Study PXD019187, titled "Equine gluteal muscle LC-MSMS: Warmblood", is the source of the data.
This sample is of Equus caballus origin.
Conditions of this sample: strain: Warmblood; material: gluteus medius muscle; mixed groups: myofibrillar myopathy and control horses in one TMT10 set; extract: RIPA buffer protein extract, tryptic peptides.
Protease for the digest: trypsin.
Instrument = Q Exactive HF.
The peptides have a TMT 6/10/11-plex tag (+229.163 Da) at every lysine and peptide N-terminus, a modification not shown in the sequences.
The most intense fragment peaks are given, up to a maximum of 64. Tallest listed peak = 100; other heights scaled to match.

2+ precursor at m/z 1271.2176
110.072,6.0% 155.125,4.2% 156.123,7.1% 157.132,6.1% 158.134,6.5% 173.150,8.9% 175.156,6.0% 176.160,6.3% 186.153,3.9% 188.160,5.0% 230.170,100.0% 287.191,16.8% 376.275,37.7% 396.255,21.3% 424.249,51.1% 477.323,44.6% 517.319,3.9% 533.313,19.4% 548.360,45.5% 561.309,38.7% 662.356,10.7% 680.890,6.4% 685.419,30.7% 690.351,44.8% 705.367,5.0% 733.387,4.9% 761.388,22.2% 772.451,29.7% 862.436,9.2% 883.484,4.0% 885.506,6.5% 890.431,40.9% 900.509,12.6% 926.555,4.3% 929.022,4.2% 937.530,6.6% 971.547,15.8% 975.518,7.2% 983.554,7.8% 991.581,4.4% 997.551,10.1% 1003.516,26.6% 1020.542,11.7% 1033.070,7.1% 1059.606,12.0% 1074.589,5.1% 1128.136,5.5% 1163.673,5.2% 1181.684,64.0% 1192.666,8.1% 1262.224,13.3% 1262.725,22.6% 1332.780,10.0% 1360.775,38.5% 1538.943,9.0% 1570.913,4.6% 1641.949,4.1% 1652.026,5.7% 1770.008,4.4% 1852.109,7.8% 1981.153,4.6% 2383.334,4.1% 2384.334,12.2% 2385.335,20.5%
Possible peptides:
1) GHHEAELKPLAQSHATK | 0.99
Modifications: only the fixed ones
Theoretical neutral mass: 2540.4432 Da
Error: -8.9 ppm
Matched intensity: 86%
Bonds covered: 15 of 16
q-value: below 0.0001
From protein: Myoglobin (MB, P68082)
Residues: 81-97
Protein's organism: Equus caballus
Precursor neutral mass: 2540.421 Da
Residues the ladder does not order: P9-L10
Marked peaks:
  110.072 immonium H
  230.170 intact tag
  287.191 b(1)
  376.275 y(1)
  396.255 a(2)
  424.249 b(2)
  477.323 y(2)
  533.313 a(3)
  548.360 y(3)
  561.309 b(3)
  662.356 a(4)
  680.890 b(8)++
  685.419 y(4)
  690.351 b(4)
  761.388 b(5)
  772.451 y(5)
  862.436 a(6)
  883.484 y(6)-NH3
  885.506 b(12)++
  890.431 b(6)
  900.509 y(6)
  926.555 y(13)++
  929.022 b(13)++
  971.547 y(7)
  975.518 a(7)
  997.551 b(14)++
  1003.516 b(7)
  1033.070 b(15)++
  1059.606 y(15)++
  1074.589 b(16)-H2O++
  1128.136 y(16)++
  1163.673 y(9)-H2O
  1181.684 y(9)
  1262.224 precursor-H2O++
  1262.725 precursor-NH3++
  1332.780 a(8)
  1360.775 b(8)
  1538.943 y(10)
  1570.913 b(10)
  1641.949 b(11)
  1652.026 y(11)
  1770.008 b(12)
  1852.109 y(13)
  1981.153 y(14)